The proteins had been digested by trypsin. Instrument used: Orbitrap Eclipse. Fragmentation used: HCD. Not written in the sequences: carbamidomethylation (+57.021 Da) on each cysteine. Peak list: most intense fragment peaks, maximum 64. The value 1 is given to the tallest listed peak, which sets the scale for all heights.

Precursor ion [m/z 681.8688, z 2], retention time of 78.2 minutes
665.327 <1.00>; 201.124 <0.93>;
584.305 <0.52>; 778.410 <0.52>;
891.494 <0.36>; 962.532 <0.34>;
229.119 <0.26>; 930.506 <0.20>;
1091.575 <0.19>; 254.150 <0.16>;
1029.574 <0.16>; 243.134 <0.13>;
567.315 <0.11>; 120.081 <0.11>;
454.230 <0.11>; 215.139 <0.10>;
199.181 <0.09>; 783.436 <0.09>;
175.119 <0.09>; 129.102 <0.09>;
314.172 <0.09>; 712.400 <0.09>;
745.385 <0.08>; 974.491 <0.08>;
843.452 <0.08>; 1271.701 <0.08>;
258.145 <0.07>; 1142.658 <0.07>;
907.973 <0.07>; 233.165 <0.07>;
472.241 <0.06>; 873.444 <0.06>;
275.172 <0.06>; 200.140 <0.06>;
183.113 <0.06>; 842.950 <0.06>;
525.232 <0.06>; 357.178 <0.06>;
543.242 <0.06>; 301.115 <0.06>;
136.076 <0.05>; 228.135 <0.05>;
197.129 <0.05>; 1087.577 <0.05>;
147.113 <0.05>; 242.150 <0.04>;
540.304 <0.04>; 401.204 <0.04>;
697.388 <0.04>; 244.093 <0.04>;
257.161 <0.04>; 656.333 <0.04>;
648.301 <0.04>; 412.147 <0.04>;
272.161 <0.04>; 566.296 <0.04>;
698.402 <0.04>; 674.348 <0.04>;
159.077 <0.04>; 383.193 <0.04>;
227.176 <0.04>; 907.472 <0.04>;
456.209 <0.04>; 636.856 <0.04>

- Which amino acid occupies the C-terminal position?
  R, that is, arginine.

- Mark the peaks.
  136.076 is imm. Y; 159.077 is b2; 175.119 is y1; 197.129 is int TL-H2O; 199.181 is int LL-CO; 215.139 is int TL; 227.176 is int LL; 243.134 is int LE; 254.150 is b3-H2O; 272.161 is b3; 314.172 is int LEA; 383.193 is b4-H2O; 401.204 is b4; 454.230 is b5-H2O; 472.241 is b5; 567.315 is b6-H2O; 648.301 is y5-NH3; 665.327 is y5; 778.410 is y6; 891.494 is y7; 962.532 is y8; 1091.575 is y9

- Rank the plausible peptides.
  GTLEALLPYTER, probability 99%
Probable second peptide in the scan: DLEGENIEIVFAKPPDQK (3+), giving 147.113 is y1; 229.119 is b2; 275.172 is y2; 584.305 is y5; 712.400 is y6; 783.436 is y7; 930.506 is y8; 1029.574 is y9; 1142.658 is y10; 1271.701 is y11